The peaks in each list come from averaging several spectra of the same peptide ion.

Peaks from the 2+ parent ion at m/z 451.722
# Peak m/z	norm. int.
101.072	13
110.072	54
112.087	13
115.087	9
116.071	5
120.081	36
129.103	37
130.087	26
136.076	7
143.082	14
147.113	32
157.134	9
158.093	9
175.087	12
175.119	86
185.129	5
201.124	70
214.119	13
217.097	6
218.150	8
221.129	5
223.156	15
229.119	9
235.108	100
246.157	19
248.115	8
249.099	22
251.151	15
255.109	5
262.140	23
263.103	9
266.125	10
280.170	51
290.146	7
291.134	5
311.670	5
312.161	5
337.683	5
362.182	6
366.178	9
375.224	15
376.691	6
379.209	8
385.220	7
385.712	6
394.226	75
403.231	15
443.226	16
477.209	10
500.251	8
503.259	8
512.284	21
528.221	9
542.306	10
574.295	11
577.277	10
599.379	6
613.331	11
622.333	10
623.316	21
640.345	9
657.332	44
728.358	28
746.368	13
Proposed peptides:
1. DFQHIDK [99%]
Modified residues: none; Chemical formula: C40H59N11O13; Calculated monoisotopic mass: 901.4294 Da
Fragment matches:
m/z 147.113: y1
m/z 262.140: y2
m/z 375.224: y3
m/z 512.284: y4
m/z 640.345: y5
m/z 263.103: b2
m/z 528.221: b4
m/z 129.103: y1-H2O
m/z 130.087: y1-NH3
m/z 622.333: y5-H2O
m/z 311.670: y5-H2O++
m/z 235.108: a2
m/z 366.178: int(HID)
m/z 379.209: int(QHI)
m/z 101.072: imm(Q)
m/z 110.072: imm(H)
m/z 120.081: imm(F)

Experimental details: Material from Escherichia coli was analysed. Fragmentation by HCD.